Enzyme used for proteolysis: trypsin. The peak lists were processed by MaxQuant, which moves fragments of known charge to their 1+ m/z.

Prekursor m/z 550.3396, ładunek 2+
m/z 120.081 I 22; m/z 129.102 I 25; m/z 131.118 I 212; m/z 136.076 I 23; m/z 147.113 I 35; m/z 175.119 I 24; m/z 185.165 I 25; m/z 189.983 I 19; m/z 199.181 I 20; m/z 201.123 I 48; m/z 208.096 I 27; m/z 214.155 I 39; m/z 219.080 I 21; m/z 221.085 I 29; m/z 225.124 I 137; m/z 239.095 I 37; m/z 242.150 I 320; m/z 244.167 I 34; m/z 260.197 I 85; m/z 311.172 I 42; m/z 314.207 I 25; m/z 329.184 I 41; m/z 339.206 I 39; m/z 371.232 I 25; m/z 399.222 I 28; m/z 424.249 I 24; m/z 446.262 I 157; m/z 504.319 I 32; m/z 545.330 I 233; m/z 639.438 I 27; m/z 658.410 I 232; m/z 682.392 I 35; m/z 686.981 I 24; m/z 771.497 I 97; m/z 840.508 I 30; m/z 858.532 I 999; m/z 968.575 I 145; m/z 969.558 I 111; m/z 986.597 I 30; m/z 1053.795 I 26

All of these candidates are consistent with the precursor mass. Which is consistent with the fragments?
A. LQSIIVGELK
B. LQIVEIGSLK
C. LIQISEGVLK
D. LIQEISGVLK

Choice A, LQSIIVGELK.

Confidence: 0.99
Ion assignments: 147.11: y1, 260.20: y2, 446.26: y4, 545.33: y5, 658.41: y6, 771.50: y7, 858.53: y8, 986.60: y9, 242.15: b2, 329.18: b3, 129.10: y1-H2O, 371.23: y3-H2O, 840.51: y8-H2O, 968.58: y9-H2O, 969.56: y9-NH3, 225.12: b2-NH3, 311.17: b3-H2O, 424.25: b4-H2O, 214.16: a2, 201.12: SI internal, 314.21: SII internal, 399.22: IVGE internal